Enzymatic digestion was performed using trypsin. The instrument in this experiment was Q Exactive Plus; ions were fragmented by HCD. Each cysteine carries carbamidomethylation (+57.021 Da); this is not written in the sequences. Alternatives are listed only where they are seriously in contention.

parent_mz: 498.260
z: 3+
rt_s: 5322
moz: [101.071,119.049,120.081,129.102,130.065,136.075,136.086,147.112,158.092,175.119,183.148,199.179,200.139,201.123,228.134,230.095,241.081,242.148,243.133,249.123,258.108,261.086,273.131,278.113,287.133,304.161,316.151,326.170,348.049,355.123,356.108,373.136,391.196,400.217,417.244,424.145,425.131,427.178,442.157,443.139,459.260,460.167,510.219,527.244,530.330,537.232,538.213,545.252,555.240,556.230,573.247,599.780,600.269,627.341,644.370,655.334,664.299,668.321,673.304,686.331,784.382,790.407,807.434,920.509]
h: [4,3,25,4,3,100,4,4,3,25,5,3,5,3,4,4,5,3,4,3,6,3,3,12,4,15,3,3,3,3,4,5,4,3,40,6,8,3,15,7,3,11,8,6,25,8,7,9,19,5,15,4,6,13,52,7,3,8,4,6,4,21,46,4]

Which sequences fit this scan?
QEDSIIYNLLER
ID confidence: 99%

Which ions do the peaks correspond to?
- y1, 175.119
- y2, 304.161
- y3, 417.244
- y4, 530.330
- y5, 644.370
- y6, 807.434
- y7, 920.509
- b2, 258.108
- b3, 373.136
- b4, 460.167
- b5, 573.247
- b6, 686.331
- y1-17, 158.092
- y2-17, 287.133
- y3-17, 400.217
- y5-17, 627.341
- y6-17, 790.407
- b2-17, 241.081
- b3-18, 355.123
- b3-17, 356.108
- b4-18, 442.157
- b4-17, 443.139
- b5-18, 555.240
- b5-17, 556.230
- b6-18, 668.321
- a1, 101.071
- a5, 545.252
- NL-28 internal, 200.139
- SI internal, 201.123
- NL internal, 228.134
- LE internal, 243.133
- YN internal, 278.113
- DSI internal, 316.151
- IYN internal, 391.196
- imm(Y), 136.075

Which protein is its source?
chorismate mutase (AXG93_2490s1160, A0A176W841), residues 107 to 118.

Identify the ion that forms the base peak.
What appears at m/z 136.075 is imm(Y), namely the immonium ion of tyrosine.